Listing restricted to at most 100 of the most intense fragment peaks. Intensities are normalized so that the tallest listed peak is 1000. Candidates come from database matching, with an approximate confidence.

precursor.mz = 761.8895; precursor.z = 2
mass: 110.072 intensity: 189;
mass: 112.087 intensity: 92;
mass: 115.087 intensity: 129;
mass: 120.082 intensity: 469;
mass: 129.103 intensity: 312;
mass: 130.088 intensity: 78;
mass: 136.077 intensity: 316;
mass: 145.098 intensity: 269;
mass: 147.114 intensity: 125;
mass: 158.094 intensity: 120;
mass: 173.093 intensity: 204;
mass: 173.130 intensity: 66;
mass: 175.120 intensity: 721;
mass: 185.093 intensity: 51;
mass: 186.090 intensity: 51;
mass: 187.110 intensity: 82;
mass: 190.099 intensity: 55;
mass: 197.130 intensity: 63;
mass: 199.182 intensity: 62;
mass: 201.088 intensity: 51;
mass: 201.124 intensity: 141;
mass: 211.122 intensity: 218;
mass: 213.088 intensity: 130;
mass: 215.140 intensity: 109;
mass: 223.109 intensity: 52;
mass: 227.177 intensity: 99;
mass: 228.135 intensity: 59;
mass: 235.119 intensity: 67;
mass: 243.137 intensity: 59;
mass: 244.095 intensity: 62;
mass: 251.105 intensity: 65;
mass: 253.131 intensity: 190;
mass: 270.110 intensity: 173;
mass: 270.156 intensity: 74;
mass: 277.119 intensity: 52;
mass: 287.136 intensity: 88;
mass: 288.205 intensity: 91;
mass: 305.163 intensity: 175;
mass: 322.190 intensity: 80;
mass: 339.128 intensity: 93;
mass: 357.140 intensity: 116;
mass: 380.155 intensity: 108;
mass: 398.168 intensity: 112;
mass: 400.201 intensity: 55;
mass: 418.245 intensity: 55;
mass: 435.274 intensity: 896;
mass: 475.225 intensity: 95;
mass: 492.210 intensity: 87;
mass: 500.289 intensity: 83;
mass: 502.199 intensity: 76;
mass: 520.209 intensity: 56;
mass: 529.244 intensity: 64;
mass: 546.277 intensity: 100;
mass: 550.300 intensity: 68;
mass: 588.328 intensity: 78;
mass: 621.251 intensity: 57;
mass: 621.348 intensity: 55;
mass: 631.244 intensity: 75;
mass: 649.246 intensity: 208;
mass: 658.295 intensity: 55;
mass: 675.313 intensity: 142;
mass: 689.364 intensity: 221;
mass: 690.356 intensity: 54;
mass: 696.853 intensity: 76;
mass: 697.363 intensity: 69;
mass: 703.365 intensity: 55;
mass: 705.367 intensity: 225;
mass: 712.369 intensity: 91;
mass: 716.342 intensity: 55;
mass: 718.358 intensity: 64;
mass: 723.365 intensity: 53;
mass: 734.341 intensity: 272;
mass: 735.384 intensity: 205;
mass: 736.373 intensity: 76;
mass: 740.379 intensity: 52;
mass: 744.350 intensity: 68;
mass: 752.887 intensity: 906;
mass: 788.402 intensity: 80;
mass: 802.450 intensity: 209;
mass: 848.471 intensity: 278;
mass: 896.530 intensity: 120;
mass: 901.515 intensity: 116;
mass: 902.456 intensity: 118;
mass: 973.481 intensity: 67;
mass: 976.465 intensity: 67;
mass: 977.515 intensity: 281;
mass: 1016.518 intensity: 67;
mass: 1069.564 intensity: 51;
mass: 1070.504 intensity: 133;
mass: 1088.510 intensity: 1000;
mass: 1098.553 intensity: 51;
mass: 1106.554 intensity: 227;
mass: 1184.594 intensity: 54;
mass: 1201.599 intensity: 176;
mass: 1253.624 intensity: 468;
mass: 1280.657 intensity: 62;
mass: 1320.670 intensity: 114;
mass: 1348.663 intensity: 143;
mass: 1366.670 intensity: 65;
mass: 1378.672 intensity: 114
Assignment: [+42.0106]-ARFEELNADLFR, fairly high
Mods: acetylation on the N-terminus; Formula: C68H103N19O21; Mass error: +4.5 ppm; Intensity explained: 54%; Bonds covered: 10 of 11; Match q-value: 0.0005; Precursor neutral mass: 1521.764 Da
Fragment annotation:
- 112.09: R-NH3 immonium
- 120.08: F immonium
- 158.09: y1-NH3
- 175.12: y1
- 186.09: internal NA
- 215.14: internal EL-CO
- 228.14: internal LN
- 243.14: internal EL
- 253.13: b2-NH3
- 270.16: b2
- 277.12: internal FE
- 305.16: y2-NH3
- 322.19: y2
- 400.20: b3-NH3
- 418.25: y3-NH3
- 435.27: y3
- 529.24: b4-NH3
- 550.30: y4
- 675.31: b5
- 696.85: y11-NH3²⁺
- 705.37: y11²⁺
- 718.36: y6-NH3
- 735.38: y6
- 752.89: precursor-H2O²⁺
- 788.40: b6
- 848.47: y7
- 973.48: b8
- 977.52: y8
- 1070.50: b9-H2O
- 1088.51: b9
- 1106.55: y9
- 1201.60: b10
- 1253.62: y10
- 1320.67: a11
- 1348.66: b11

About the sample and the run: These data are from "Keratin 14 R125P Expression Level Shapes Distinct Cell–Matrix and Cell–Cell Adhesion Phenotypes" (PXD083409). Species: Homo sapiens. Sample conditions: material: integrin adhesion complexes from keratinocytes; time: 72 h culture; extract: DTBP-crosslinked integrin adhesion complex isolation, in-gel trypsin digestion. The peptides come from proteins digested with trypsin. MS/MS acquired on Q Exactive HF.